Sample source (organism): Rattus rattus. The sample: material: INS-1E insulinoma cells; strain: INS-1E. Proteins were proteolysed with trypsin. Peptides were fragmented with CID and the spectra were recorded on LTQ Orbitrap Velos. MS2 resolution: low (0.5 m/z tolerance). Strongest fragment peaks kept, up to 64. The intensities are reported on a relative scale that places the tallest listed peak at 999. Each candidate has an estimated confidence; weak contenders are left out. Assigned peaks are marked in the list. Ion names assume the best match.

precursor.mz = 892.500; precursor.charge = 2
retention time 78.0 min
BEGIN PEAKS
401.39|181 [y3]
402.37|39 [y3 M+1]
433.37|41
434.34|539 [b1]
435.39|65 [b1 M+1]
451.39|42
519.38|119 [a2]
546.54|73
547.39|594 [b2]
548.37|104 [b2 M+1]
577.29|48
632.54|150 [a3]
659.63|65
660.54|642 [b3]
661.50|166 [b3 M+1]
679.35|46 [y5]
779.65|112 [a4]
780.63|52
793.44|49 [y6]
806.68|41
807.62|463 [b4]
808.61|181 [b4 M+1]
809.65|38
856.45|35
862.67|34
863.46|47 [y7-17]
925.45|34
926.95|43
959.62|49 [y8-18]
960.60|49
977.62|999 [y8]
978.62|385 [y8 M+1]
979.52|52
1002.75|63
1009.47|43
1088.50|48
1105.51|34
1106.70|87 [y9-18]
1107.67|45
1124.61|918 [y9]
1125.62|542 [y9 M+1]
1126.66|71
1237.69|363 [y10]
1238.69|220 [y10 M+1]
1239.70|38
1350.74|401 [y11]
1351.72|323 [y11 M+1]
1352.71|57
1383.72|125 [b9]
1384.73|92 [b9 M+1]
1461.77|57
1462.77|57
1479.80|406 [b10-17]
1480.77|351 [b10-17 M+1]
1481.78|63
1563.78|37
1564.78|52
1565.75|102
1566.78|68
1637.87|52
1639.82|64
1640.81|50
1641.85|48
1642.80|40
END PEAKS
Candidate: [+304.2054]-ELIFPSNYDLLR - very strong
Mods: an iTRAQ 8-plex tag on the N-terminus | Molecular formula: C76[13C]7H130N19[15N]O23 | Bond coverage: 7 of 11 | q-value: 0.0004 | Precursor neutral mass: 1782.985 Da | Residues the ladder does not order: P5-S6, Y8-D9, L10-R12